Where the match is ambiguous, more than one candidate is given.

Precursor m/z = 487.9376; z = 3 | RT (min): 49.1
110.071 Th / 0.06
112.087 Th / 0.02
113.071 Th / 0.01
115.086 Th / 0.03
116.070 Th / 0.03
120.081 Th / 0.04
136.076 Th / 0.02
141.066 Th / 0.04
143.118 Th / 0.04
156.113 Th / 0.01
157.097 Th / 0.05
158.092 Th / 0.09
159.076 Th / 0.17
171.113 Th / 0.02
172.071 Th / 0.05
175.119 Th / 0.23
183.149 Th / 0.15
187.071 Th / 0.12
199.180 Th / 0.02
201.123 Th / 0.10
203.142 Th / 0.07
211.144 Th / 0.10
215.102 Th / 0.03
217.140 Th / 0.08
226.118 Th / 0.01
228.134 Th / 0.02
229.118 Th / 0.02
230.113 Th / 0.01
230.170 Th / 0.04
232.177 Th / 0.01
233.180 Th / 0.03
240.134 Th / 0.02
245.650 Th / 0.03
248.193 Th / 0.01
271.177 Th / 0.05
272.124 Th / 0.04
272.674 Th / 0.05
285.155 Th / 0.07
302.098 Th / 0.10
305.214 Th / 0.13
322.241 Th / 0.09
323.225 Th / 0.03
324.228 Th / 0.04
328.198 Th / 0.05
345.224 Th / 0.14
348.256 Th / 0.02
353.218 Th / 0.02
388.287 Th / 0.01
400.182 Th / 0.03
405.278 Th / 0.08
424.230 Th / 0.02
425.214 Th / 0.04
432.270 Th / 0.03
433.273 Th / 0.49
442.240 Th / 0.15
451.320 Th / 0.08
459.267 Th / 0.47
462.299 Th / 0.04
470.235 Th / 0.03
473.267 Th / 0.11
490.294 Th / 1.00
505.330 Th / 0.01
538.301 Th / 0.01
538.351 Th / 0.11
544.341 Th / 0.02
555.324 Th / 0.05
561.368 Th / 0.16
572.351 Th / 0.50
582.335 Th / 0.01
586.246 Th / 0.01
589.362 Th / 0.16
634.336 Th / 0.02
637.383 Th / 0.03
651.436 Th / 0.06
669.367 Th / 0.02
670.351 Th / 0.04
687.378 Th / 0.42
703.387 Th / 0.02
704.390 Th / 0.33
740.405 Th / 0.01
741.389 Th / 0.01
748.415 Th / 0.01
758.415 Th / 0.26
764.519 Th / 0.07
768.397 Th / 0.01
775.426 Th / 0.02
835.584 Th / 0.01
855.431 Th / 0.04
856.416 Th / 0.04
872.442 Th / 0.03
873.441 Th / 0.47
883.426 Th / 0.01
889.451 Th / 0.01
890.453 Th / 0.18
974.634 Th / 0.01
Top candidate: (+304.21)-QGVDADINGLR
Match confidence: 99%
PTMs: a TMTpro tag on the N-terminus
Molecular formula: C55[13C]7H105N17[15N]2O21
Calculated monoisotopic mass: 1460.7908 Da
Error: +0.1 ppm
Matched intensity: 79%
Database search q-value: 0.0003
Protein: Keratin, type I cytoskeletal 9 (KRT9, P35527)
Neutral mass: 1460.791 Da
Stretches of unproven order: G9-L10
Peak labels: y1 = 175.119, y3 = 345.224, y4 = 459.267, y5 = 572.351, y6 = 687.378, y7 = 758.415, y8 = 873.441, b1 = 433.273, b2 = 490.294, b3 = 589.362, b4 = 704.390, b5 = 775.426, b6 = 890.453, y1-NH3 = 158.092, y2-NH3 = 271.177, y3-NH3 = 328.198, y4-NH3 = 442.240, y5-NH3 = 555.324, y6-H2O = 669.367, y6-NH3 = 670.351, y7-H2O = 740.405, y7-NH3 = 741.389, y8-H2O = 855.431, y8-NH3 = 856.416, b2-NH3 = 473.267, b6-H2O = 872.442, a1 = 405.278, a2 = 462.299, a3 = 561.368, internal GL-CO = 143.118, internal GV = 157.097, internal DA-CO = 159.076, internal GL = 171.113, internal NG = 172.071, internal DA = 187.071, internal DI-CO = 201.123, internal VD = 215.102, internal IN = 228.134, internal DI = 229.118, internal GVD = 272.124, internal ING = 285.155, internal DAD = 302.098, internal DING = 400.182, imm R-NH3 = 112.087, whole tag = 305.214

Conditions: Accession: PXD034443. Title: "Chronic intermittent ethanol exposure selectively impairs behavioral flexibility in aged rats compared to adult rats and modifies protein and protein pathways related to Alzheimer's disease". Sample: Rattus norvegicus. Experimental condition: material: hippocampus; time: aged (70 weeks old at start); tmt mix: ethanol gavage and water gavage rats; fraction: 15. The proteins were cleaved with trypsin. For these measurements the instrument was Q Exactive HF.